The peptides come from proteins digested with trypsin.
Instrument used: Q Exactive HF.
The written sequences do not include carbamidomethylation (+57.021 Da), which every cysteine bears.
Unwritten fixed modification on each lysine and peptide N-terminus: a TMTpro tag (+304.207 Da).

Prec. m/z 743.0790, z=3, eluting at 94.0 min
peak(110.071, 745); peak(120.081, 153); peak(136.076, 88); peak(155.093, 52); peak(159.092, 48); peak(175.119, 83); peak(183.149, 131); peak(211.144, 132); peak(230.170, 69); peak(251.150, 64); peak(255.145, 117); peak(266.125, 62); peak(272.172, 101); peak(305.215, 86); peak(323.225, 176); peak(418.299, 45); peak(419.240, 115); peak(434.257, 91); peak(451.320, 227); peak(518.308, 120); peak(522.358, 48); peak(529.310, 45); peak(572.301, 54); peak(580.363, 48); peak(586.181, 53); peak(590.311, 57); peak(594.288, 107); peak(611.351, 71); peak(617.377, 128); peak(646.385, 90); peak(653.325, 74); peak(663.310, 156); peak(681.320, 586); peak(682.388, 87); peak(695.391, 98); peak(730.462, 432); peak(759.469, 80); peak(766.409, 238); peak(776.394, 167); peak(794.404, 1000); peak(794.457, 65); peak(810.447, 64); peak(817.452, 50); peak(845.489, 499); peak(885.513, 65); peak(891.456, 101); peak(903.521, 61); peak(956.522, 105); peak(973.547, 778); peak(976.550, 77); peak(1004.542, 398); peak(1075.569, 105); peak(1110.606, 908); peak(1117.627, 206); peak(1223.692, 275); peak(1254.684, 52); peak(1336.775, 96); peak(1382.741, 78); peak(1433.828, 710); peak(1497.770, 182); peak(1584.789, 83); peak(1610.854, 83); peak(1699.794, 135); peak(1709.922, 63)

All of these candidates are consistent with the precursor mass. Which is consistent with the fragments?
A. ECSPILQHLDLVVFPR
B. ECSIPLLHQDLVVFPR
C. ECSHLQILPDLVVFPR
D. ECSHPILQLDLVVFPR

ECSIPLLHQDLVVFPR, labeled B.

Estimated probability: 99%
Labelled peaks:
  175.119 y1
  272.172 y2
  419.240 y3
  518.308 y4
  617.377 y5
  730.462 y6
  845.489 y7
  973.547 y8
  1110.606 y9
  1223.692 y10
  1336.775 y11
  1433.828 y12
  434.257 b1
  594.288 b2
  681.320 b3
  794.404 b4
  891.456 b5
  1004.542 b6
  1117.627 b7
  1254.684 b8
  1382.741 b9
  1497.770 b10
  1610.854 b11
  1709.922 b12
  255.145 y2-NH3
  956.522 y8-NH3
  663.310 b3-H2O
  776.394 b4-H2O
  653.325 a3
  766.409 a4
  976.550 a6
  183.149 internal IP-CO
  211.144 internal IP
  251.150 internal LH
  266.125 internal HQ
  110.071 imm H
  120.081 imm F
  305.215 tag ion